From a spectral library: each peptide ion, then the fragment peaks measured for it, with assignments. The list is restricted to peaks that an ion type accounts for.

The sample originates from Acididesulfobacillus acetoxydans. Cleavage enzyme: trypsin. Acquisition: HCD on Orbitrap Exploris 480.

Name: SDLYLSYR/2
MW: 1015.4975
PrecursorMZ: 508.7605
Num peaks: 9
136.077 53 Y immonium
175.073 13 a(2)
175.120 34 y(1)
203.067 24 b(2)
316.153 21 b(3)
425.218 31 y(3)
538.301 95 y(4)
701.363 100 y(5)
814.445 38 y(6)
Conf.: almost certain

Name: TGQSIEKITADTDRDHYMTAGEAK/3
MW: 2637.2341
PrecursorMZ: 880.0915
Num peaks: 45
101.072 26 Q immonium
129.103 37 y(1)-H2O
130.087 11 y(1)-NH3
147.113 27 y(1)
159.078 14 b(2)
218.152 55 y(2)
287.138 22 b(3)
356.158 29 b(4)-H2O
374.169 19 b(4)
404.214 17 y(4)
469.245 20 b(5)-H2O
475.252 11 y(5)
576.305 10 y(6)
639.803 17 y(11) 2+
707.348 10 y(7)
744.390 12 b(7)
747.843 54 y(13) 2+
784.716 16 y(21) 3+
785.045 28 y(21) 3+ iso1
816.391 13 b(15) 2+
827.402 12 y(22) 3+
840.875 17 y(15) 2+
846.411 12 y(23) 3+
846.741 29 y(23) 3+ iso1
857.484 16 b(8)
874.090 42 precursor-H2O 3+
874.420 100 precursor-NH3 3+
884.925 12 b(16) 2+
891.395 41 y(16) 2+
947.940 49 y(17) 2+
966.469 12 b(17) 2+
1007.471 17 y(9)
1011.987 49 y(18) 2+
1031.979 10 b(18) 2+
1067.519 13 y(19)-H2O 2+
1067.993 17 y(19)-NH3 2+
1073.498 8 b(19)-H2O 2+
1076.517 74 y(19) 2+
1133.057 36 y(20) 2+
1144.584 13 b(11)
1167.556 10 y(21)-H2O 2+
1176.569 47 y(21) 2+
1211.057 32 b(22) 2+
1246.578 12 b(23) 2+
1247.075 23 b(23) 2+ iso1
Conf.: almost certain

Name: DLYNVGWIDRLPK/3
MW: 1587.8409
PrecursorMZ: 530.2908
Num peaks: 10
129.103 43 y(1)-H2O
136.076 58 Y immonium
201.124 100 a(2)
244.167 22 y(2)
492.789 20 y(8) 2+
513.357 11 y(4)
542.329 14 y(9) 2+
599.344 25 y(10) 2+
680.875 39 y(11) 2+
984.569 32 y(8)
Conf.: almost certain

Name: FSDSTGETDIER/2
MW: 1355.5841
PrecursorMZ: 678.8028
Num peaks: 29
120.081 100 F immonium
158.094 2 y(1)-NH3
175.072 3 int(SD-CO)
175.119 15 y(1)
203.067 10 int(SD)
207.114 38 a(2)
217.097 5 b(2)-H2O
235.109 27 b(2)
272.088 4 int(SDS-H2O)
290.098 5 int(SDS)
304.164 5 y(2)
332.125 14 b(3)-H2O
350.138 16 b(3)
417.248 16 y(3)
419.154 3 b(4)-H2O
437.167 3 b(4)
520.202 5 b(5)-H2O
532.272 7 y(4)
553.239 3 y(10)-NH3 2+
633.322 28 y(5)
744.354 3 y(6)-H2O
762.366 18 y(6)
801.368 4 y(7)-H2O
819.389 88 y(7)
902.415 3 y(8)-H2O
920.439 48 y(8)
1007.468 45 y(9)
1122.496 56 y(10)
1209.536 30 y(11)
Conf.: almost certain